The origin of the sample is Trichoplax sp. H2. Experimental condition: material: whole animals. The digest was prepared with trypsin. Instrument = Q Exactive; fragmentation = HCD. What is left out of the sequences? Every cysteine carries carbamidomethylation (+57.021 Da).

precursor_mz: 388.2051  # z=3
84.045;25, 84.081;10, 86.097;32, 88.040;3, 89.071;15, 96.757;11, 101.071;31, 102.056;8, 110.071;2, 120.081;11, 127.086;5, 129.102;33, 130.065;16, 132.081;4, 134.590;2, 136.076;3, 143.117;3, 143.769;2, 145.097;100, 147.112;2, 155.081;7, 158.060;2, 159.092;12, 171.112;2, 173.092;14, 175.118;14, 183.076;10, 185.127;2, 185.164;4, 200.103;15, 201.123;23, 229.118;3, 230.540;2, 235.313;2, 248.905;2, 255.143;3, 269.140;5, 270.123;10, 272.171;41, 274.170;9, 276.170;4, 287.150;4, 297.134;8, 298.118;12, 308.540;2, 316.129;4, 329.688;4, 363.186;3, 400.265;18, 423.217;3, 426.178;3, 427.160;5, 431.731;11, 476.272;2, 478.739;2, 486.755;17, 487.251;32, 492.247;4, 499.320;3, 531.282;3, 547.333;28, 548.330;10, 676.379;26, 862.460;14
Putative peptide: TAQWEFKPR
Probability: 99%
Next best: -
Calculated mass: 1161.5931 Da
Intensity explained: 66%
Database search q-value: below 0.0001
Source protein: H(+)-transporting two-sector ATPase (TRIADDRAFT_50246, B3RW75)
Location: 111-119
Observed mass: 1161.593 Da
Peak annotations:
E-H2O immonium	84.045
K-NH3 immonium	84.081
Q immonium	101.071
E immonium	102.056
F immonium	120.081
a2	145.097
b2-H2O	155.081
W immonium	159.092
b2	173.092
y1	175.118
internal-AQ	200.103
y2-NH3	255.143
y2	272.171
y4++	274.170
internal-FK	276.170
internal-WE-H2O	298.118
internal-WE	316.129
y5-H2O++	329.688
y3	400.265
y6-NH3++	423.217
y6++	431.731
y7-H2O++	486.755
y7-NH3++	487.251
y8++	531.282
y4	547.333
y5	676.379
y6	862.460